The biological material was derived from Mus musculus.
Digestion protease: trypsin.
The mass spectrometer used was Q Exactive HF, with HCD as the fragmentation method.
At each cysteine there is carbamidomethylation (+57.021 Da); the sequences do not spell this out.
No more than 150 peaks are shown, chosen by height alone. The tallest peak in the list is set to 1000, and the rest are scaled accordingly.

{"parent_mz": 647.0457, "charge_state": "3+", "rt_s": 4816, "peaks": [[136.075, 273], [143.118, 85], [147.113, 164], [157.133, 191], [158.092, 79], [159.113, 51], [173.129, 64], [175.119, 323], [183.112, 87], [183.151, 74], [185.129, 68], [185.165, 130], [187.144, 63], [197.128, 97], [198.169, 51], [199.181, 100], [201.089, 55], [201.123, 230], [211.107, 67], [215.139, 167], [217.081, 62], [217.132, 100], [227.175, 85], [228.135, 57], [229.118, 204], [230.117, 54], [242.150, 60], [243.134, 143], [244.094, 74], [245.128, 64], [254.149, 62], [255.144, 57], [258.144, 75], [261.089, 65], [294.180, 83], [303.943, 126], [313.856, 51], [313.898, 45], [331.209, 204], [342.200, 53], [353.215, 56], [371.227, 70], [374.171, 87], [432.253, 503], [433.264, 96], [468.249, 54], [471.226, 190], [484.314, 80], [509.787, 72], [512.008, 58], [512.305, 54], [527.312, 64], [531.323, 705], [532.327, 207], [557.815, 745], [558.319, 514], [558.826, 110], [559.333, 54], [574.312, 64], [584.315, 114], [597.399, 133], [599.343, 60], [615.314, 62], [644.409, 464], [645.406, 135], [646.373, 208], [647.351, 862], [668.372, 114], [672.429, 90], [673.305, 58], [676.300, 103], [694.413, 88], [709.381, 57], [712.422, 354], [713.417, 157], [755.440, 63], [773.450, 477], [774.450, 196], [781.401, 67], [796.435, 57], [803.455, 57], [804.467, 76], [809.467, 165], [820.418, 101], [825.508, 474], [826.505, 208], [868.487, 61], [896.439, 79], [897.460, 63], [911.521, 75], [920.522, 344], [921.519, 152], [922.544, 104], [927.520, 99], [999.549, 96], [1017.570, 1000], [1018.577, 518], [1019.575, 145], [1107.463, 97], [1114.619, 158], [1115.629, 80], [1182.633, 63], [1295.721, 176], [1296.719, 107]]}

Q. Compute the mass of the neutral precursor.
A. 1938.115 Da, the result of (m/z minus 1.00728) times 3.

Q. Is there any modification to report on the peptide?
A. No, nothing to report.

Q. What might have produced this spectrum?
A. LKELIDLPPFEIVTGVR 0.99

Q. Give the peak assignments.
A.
y1-NH3 158.092
VT-CO internal 173.129
y1 175.119
VT-H2O internal 183.112
LI-CO internal 199.181
VT internal 201.123
EL-CO internal 215.139
PF-CO internal 217.132
LI internal 227.175
ID internal 229.118
EL internal 243.134
PF internal 245.128
KE internal 258.144
y3 331.209
LID internal 342.200
b3-H2O 353.215
b3 371.227
PFE internal 374.171
y4 432.253
PPFE internal 471.226
b4 484.314
y5 531.323
y5 M+1 532.327
y10²⁺ 557.815
y10²⁺ M+1 558.319
b5 597.399
y6 644.409
b6-H2O 694.413
b6 712.422
y7-H2O 755.440
y7 773.450
y7 M+1 774.450
b7 825.508
b7 M+1 826.505
y8 920.522
y8 M+1 921.519
y9-H2O 999.549
y9 1017.570
y9 M+1 1018.577
y9 M+2 1019.575
y10 1114.619
y10 M+1 1115.629
b11 1295.721
b11 M+1 1296.719

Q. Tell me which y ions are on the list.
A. y1, y3, y4, y5, y6, y7, y8, y9 and y10.

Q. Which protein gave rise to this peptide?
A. C->U-editing enzyme APOBEC-2 (Apobec2, Q9WV35), residues 30 to 46.

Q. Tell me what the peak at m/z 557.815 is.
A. m/z 557.815 corresponds to y10²⁺, i.e. the last 10 residues (PPFEIVTGVR), charge 2+.